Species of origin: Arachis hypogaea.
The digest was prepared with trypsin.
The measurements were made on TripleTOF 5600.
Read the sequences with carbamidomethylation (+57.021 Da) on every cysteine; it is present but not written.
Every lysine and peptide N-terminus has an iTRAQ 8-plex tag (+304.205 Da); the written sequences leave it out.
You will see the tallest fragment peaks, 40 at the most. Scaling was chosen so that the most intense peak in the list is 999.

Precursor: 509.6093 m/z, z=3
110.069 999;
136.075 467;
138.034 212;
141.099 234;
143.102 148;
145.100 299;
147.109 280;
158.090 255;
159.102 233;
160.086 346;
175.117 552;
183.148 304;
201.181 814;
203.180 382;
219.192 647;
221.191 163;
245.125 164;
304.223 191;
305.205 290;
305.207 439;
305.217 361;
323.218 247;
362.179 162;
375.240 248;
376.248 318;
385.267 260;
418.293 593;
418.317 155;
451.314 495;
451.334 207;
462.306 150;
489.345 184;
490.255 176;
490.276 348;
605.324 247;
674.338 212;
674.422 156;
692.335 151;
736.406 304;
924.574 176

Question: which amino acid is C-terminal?
Arginine, written R.

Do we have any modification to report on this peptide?
No reportable modification.

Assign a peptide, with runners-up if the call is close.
{"ANDSVFVDLSR": 0.99}

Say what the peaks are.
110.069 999 ?;
136.075 467 ?;
138.034 212 ?;
141.099 234 ?;
143.102 148 ?;
145.100 299 ?;
147.109 280 ?;
158.090 255 y1-NH3;
159.102 233 ?;
160.086 346 ?;
175.117 552 y1;
183.148 304 ?;
201.181 814 ?;
203.180 382 ?;
219.192 647 ?;
221.191 163 ?;
245.125 164 y2-NH3;
304.223 191 ?;
305.205 290 ?;
305.207 439 ?;
305.217 361 ?;
323.218 247 ?;
362.179 162 ?;
375.240 248 y3;
376.248 318 b1;
385.267 260 ?;
418.293 593 ?;
418.317 155 ?;
451.314 495 ?;
451.334 207 ?;
462.306 150 a2;
489.345 184 ?;
490.255 176 y4;
490.276 348 ?;
605.324 247 b3;
674.338 212 b4-H2O;
674.422 156 ?;
692.335 151 ?;
736.406 304 y6;
924.574 176 ?

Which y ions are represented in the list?
y1, y3, y4 and y6.

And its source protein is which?
BZIP domain-containing protein (Ahy_A08g037919, A0A445BS47), residues 178 to 188; it is shared, with other genes numbering 1.

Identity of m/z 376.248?
m/z 376.248 = b1; the first residue (A), charge 1+.

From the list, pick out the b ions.
b1 and b3.